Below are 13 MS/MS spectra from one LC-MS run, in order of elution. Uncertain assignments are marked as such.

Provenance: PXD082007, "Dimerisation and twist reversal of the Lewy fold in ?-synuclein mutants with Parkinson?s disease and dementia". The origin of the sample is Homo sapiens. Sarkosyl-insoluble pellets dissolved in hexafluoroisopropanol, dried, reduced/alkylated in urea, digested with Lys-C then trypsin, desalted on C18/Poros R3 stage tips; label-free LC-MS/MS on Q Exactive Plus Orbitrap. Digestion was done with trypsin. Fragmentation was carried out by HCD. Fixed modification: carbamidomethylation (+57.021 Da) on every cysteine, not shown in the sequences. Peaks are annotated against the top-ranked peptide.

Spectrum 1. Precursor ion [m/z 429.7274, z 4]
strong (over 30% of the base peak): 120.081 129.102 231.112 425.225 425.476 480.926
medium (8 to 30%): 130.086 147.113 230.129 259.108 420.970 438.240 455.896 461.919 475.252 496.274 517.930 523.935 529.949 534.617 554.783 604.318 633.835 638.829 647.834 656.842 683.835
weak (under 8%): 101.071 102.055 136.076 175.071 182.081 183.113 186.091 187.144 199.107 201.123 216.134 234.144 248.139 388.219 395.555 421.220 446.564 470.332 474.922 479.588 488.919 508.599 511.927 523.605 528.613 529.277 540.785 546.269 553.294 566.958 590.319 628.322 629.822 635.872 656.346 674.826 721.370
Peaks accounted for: no ion series assigned
ID: none found

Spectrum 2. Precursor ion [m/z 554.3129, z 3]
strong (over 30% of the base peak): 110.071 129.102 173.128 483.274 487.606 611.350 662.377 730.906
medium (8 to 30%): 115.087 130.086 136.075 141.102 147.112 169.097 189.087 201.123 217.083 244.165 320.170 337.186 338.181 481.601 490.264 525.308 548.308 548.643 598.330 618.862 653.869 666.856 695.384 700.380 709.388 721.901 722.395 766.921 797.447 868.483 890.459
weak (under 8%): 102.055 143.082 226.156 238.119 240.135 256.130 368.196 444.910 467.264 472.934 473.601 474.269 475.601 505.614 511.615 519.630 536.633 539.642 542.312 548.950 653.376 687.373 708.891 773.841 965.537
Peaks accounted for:
- y1 +K, 147.11
- y2 +P, 244.17
- y10²⁺, 618.86
- y11²⁺ +S, 662.38
- y12²⁺ +H, 730.91
- y12³⁺, 487.61
- b2 +SL, 201.12
- b3 +H, 338.18
- b12²⁺, 709.39
- y1-H2O, 129.10
- y1-NH3, 130.09
- y2-H2O, 226.16
- y11-H2O²⁺, 653.38
- y11-NH3²⁺, 653.87
- y12-H2O²⁺, 721.90
- y12-NH3²⁺, 722.40
- b3-H2O, 320.17
- b9-NH3²⁺, 542.31
- b12-H2O²⁺, 700.38
- a2, 173.13
- precursor-H2O³⁺, 548.31
- int ST, 189.09
- int ES, 217.08
- imm. E, 102.06
- imm. H, 110.07
- precursor-H2O³⁺ M+1, 548.64
ID: SLHSIIRHRESTPK, probability 0.85
Modifications: none | Monoisotopic mass: 1659.9169 Da | Protein match: Tubulin--tyrosine ligase-like protein 12 (TTLL12, Q14166)

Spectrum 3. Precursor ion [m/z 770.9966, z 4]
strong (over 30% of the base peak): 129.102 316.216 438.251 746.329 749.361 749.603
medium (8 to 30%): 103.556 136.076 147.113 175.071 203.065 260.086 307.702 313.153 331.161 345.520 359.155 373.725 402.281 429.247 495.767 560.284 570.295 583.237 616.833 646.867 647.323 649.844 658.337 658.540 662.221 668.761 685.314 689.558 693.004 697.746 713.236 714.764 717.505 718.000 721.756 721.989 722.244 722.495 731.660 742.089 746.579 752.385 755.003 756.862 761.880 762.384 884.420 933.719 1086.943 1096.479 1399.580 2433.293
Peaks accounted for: no ion series assigned
ID: none found

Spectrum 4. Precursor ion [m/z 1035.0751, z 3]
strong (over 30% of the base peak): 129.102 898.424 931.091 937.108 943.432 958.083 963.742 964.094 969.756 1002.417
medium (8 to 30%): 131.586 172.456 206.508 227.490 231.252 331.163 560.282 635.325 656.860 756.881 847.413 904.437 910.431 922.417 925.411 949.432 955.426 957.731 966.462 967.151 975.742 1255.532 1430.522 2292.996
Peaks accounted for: no ion series assigned
ID: unidentified

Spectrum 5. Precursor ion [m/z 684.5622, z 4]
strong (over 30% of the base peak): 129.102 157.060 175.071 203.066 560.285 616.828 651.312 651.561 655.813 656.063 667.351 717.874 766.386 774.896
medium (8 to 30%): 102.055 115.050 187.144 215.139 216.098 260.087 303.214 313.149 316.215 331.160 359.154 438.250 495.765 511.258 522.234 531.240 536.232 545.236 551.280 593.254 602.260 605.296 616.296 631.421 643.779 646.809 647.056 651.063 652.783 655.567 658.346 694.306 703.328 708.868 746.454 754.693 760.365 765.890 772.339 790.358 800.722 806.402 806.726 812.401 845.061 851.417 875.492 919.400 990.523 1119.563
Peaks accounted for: no ion series assigned
ID: unknown

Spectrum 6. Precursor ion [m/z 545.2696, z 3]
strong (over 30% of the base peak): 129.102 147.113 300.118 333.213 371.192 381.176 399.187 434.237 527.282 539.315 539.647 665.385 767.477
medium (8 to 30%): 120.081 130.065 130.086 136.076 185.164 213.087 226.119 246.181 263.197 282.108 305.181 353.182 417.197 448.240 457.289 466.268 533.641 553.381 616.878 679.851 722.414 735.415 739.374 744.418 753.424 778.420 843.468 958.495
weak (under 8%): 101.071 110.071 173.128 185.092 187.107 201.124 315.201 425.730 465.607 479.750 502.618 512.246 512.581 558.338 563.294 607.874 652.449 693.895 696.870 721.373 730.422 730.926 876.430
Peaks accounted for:
- y1 +K, 147.11
- y4 +PRG, 457.29
- y5 +T, 558.34
- y7 +GY, 778.42
- y13³⁺, 512.25
- y1-H2O, 129.10
- y1-NH3, 130.09
- y2-NH3, 187.11
- imm. Q, 101.07
- imm. Y, 136.08
- y13³⁺ M+1, 512.58
ID: VPQDEWTGYTPRGK, probability 0.75

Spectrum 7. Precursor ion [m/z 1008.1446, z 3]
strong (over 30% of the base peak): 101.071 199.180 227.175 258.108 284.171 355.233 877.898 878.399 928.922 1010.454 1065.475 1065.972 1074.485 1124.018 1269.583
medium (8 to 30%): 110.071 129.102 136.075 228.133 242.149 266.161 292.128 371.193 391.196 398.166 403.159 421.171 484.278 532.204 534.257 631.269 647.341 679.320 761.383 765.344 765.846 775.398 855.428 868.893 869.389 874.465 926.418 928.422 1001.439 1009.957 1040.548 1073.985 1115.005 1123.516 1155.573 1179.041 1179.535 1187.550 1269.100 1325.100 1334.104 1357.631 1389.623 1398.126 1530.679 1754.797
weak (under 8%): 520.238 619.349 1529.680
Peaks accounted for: no ion series assigned
ID: not identified

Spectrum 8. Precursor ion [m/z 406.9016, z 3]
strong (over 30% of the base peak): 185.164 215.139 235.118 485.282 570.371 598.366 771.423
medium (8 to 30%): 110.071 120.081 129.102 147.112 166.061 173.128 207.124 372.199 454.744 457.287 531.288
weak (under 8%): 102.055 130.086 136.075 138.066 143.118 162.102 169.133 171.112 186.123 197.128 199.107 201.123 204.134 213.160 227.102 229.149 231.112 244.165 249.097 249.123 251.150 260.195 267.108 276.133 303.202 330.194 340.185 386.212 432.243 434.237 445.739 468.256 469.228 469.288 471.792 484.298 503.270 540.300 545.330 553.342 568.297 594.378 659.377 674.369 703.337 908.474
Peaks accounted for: no ion series assigned
ID: no confident match

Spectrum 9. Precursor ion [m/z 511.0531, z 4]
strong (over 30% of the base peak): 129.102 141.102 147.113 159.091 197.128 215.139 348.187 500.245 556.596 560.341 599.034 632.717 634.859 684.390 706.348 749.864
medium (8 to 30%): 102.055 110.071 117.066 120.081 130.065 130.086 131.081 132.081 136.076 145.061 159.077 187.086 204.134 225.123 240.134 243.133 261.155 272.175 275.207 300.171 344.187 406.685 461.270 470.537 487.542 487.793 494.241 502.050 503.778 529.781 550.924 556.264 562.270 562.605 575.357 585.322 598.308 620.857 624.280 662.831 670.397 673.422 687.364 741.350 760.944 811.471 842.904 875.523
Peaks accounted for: no ion series assigned
ID: unassigned

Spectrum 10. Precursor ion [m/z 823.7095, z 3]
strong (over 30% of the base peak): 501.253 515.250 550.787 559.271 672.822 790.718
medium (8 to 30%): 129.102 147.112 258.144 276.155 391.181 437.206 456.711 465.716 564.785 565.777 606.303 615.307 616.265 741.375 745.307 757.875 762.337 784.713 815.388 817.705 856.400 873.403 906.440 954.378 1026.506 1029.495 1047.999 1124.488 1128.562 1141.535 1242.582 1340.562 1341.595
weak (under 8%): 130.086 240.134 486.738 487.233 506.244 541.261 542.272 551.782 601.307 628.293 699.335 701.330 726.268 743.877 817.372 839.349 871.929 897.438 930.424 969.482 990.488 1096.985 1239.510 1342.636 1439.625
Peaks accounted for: no ion series assigned
ID: no peptide assigned

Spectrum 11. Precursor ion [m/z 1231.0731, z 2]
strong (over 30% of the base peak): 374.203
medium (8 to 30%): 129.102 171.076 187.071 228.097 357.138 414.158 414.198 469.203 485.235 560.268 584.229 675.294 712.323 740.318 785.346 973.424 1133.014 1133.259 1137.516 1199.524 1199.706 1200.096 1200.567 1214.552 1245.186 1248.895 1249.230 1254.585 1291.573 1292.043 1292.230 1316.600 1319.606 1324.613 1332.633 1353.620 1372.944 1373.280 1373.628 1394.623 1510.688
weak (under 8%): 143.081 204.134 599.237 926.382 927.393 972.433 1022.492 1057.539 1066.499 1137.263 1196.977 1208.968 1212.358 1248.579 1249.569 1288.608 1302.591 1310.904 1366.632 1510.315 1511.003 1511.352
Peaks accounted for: no ion series assigned
ID: unknown

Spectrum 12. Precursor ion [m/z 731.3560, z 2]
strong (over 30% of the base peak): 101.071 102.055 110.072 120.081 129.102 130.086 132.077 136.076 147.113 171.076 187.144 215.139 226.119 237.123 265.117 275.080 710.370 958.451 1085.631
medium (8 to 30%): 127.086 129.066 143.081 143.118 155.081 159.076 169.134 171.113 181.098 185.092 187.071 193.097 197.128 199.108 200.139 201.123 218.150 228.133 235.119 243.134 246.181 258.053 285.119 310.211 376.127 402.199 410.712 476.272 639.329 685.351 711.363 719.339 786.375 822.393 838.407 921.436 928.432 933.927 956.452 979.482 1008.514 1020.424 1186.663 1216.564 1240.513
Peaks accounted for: no ion series assigned
ID: unassigned

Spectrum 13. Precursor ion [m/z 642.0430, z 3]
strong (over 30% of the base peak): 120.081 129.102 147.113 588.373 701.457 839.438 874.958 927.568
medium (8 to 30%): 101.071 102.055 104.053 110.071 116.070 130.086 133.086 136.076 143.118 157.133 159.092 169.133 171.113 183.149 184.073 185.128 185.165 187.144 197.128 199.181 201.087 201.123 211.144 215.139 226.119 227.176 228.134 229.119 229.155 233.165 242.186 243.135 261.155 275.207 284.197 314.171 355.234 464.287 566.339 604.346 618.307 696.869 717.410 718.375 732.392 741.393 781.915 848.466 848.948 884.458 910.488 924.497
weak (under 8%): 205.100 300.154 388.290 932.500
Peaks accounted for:
- y1 +K, 147.11
- y5, 604.35
- y8 +PIL, 927.57
- y8²⁺, 464.29
- b2 +GL, 171.11
- b3 +L, 284.20
- b4 +A, 355.23
- y1-H2O, 129.10
- y1-NH3, 130.09
- y2-NH3, 229.16
- a2, 143.12
- imm. Q, 101.07
- imm. E, 102.06
- imm. M, 104.05
ID: GLLALEGELTPILVQMVK, probability 0.85
Modifications: none | Monoisotopic mass: 1923.1115 Da